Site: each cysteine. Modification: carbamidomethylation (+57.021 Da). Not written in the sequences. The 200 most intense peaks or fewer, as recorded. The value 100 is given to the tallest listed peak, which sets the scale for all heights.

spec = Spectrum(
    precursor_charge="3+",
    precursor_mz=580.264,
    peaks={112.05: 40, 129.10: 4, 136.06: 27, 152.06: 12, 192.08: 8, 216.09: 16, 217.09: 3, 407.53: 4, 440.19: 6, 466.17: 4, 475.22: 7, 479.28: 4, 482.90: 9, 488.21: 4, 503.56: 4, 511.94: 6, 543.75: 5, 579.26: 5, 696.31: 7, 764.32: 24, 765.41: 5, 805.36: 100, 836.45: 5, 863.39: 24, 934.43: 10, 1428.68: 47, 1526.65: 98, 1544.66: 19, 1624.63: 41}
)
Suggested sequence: KPS(ph)LEEVAPEESESK, 0.60
Measured neutral mass: 1737.770 Da
Annotated peaks:
y7	805.36
b6	764.32
b7	863.39
b8	934.43
y1-H2O	129.10
y10-H2O^2	543.75
b7-H3PO4	765.41
b8-H3PO4	836.45

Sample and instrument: The biological material was derived from Exaiptasia diaphana. Sample details: material: whole anemones; extract: TiO2 phosphopeptide enrichment after high pH fractionation. The peptides come from proteins digested with trypsin. These are deconvoluted peaks, so an ion of higher charge, the precursor included, can appear at its 1+ m/z.